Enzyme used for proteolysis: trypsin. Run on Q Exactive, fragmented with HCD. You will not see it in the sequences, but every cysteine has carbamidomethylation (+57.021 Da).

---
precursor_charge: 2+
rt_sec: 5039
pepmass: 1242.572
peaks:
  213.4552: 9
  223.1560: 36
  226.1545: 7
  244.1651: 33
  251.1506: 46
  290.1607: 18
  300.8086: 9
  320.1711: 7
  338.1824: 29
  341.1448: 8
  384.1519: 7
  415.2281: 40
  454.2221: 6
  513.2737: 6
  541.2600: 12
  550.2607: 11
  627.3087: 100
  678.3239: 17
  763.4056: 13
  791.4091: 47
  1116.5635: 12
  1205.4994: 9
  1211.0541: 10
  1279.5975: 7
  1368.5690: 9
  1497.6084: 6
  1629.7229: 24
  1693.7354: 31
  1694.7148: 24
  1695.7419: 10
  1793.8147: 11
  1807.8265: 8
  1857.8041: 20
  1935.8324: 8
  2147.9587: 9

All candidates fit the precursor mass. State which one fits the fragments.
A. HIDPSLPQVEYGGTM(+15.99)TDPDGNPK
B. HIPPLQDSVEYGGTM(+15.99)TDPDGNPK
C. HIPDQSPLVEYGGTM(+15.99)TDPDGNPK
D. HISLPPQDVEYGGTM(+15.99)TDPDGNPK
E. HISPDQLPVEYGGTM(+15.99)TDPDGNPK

E - HISPDQLPVEYGGTM(+15.99)TDPDGNPK. b and y ions that find a matching peak: 10 for A, 9 for B, 10 for C, 10 for D and 14 for E.

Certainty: almost certain
What each peak is: 223.1560 a2, 226.1545 y2-H2O, 244.1651 y2, 251.1506 b2, 320.1711 b3-H2O, 338.1824 b3, 341.1448 internal-PDQ, 384.1519 internal-PDGN, 415.2281 y4, 550.2607 b5, 627.3087 y6, 678.3239 b6, 763.4056 a7, 791.4091 b7, 1116.5635 b10, 1205.4994 y12, 1368.5690 y13, 1497.6084 y14, 1693.7354 y16, 1857.8041 b17